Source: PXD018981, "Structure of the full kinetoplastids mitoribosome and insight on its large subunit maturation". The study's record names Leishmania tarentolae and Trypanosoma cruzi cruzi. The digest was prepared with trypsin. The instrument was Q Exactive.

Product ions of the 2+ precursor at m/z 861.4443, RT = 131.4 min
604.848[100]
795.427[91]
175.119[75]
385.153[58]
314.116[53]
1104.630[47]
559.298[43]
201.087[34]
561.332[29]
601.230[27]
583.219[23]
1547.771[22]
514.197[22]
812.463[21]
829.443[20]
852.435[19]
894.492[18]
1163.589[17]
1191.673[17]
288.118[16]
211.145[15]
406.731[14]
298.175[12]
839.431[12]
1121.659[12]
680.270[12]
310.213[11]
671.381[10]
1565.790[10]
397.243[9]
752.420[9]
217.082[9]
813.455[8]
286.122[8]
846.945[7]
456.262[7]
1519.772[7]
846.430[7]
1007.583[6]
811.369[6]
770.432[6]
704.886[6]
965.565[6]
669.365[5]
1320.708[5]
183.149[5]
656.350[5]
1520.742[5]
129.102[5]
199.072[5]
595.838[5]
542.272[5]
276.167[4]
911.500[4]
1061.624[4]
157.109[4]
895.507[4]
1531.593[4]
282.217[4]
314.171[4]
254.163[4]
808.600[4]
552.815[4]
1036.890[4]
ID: C(pyrocam)GLAESPLVPRPWTR, favoured
Precursor neutral mass: 1720.874 Da
Interpreted peaks:
604.848[100] (y10^2)
795.427[91] (y6-17)
175.119[75] (y1)
385.153[58] (b4)
314.116[53] (b3)
1104.630[47] (y9-17)
559.298[43] (y4)
201.087[34] (internal AE)
561.332[29] (y9^2)
601.230[27] (b6)
583.219[23] (b6-18)
1547.771[22] (b14)
514.197[22] (b5)
812.463[21] (y6)
829.443[20] (unassigned)
852.435[19] (precursor-18^2)
894.492[18] (y7-17)
1163.589[17] (b11)
1191.673[17] (y10-17)
288.118[16] (internal AES)
211.145[15] (internal PL)
406.731[14] (unassigned)
298.175[12] (internal SPL)
839.431[12] (unassigned)
1121.659[12] (y9)
680.270[12] (b7-18)
310.213[11] (internal PLV)
671.381[10] (unassigned)
1565.790[10] (unassigned)
397.243[9] (internal SPLV)
752.420[9] (y13-18^2)
217.082[9] (internal ES)
813.455[8] (unassigned)
286.122[8] (a3)
846.945[7] (unassigned)
456.262[7] (y7^2)
1519.772[7] (a14)
846.430[7] (unassigned)
1007.583[6] (y8-17)
811.369[6] (b8)
770.432[6] (unassigned)
704.886[6] (y12^2)
965.565[6] (unassigned)
669.365[5] (y11^2)
1320.708[5] (y11-17)
183.149[5] (internal PL-28)
656.350[5] (unassigned)
1520.742[5] (unassigned)
129.102[5] (unassigned)
199.072[5] (internal ES-18)
595.838[5] (y10-18^2)
542.272[5] (y4-17)
276.167[4] (y2)
911.500[4] (unassigned)
1061.624[4] (unassigned)
157.109[4] (y1-18)
895.507[4] (unassigned)
1531.593[4] (unassigned)
282.217[4] (unassigned)
314.171[4] (internal LAE)
254.163[4] (internal PR)
808.600[4] (unassigned)
552.815[4] (y9-17^2)
1036.890[4] (unassigned)